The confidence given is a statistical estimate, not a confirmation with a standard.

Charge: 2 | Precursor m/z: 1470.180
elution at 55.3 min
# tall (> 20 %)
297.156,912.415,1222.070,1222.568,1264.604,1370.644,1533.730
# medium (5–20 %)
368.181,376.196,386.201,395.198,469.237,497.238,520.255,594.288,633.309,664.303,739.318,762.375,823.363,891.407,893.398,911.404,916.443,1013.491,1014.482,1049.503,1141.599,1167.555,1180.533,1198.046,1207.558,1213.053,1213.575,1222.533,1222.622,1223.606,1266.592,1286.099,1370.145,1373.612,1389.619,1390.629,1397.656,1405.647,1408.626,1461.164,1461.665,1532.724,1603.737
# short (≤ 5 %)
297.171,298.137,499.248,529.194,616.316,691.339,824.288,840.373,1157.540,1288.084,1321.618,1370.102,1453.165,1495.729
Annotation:
mz,ion
376.20,y3 +SNR
916.44,y8
1013.49,y9 +P
1167.56,y11 +PG
1264.60,y12 +P
1321.62,y13 +G
1532.72,y16 +PGG
1603.74,y17 +A
1222.07,y26^2
1286.10,y27^2 +Q
1370.15,y29^2 +PA
1405.65,y30^2 +A
298.14,b3 +[Acetyl]-SAP
497.24,b5 +AQ
594.29,b6 +P
691.34,b7 +P
762.38,b8 +A
891.41,b9 +E
1049.50,b11 +GT
1213.05,y26-H2O^2
1213.58,y26-NH3^2
1389.62,b15-H2O
1390.63,b15-NH3
469.24,a5
1461.16,p-H2O^2
1461.67,p-NH3^2
297.16,internal PAQ
1222.57,y26^2 isotope
Sequences that fit:
1) [Acetyl]-SAPAQPPAEGTEGTAPGGGPPGPPPNMTSNR (firm)
Mods: acetylation on the N-terminus
Monoisotopic mass: 2938.3515 Da
Share of listed intensity explained: 55%
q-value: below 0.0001
From protein: Vesicle-associated membrane protein 1 (VAMP1, P23763)
Protein positions: 2-32
Protein's organism: Homo sapiens
Neutral mass: 2938.345 Da
Order not fixed by the main ion series: G10-T11, E12-T14, P16-G18, P21-G22, P24-T28, S29-R31

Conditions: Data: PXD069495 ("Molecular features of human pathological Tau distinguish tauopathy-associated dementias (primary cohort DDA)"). Organism: Homo sapiens. Enzyme: trypsin. Instrument used: timsTOF Pro.